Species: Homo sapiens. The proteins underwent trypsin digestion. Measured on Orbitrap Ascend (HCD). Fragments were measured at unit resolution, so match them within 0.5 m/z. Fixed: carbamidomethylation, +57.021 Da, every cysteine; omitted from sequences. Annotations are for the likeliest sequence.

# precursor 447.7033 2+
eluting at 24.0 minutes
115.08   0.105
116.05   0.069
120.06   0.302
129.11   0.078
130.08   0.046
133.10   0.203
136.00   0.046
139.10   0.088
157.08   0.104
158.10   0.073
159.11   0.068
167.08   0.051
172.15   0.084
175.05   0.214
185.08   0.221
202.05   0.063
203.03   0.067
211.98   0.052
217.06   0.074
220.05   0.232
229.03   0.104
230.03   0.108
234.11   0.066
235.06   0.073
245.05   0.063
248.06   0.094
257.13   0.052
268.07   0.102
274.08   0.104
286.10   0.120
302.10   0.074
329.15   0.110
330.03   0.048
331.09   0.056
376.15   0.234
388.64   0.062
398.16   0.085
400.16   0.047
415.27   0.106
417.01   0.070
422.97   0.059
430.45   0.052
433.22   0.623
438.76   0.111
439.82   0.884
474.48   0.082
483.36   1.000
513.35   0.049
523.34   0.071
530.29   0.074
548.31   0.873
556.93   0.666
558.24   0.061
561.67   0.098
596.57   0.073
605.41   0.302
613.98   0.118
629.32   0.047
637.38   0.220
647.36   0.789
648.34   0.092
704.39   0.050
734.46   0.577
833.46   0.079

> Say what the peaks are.
120.06  immonium F
133.10  a1
167.08  y1-H2O
185.08  y1
220.05  a2
230.03  b2-H2O
248.06  b2
268.07  y2-H2O
286.10  y2
329.15  b3-H2O
415.27  y3-H2O
433.22  y3
438.76  precursor-H2O++
530.29  y4-H2O
548.31  y4
629.32  y5-H2O
647.36  y5
648.34  y5 isotope
734.46  y6

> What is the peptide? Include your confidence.
CSVDFTR[Label:13C(6)15N(4)] (confidence 99%)

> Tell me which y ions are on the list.
y1, y2, y3, y4, y5 and y6.

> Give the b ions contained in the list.
b2.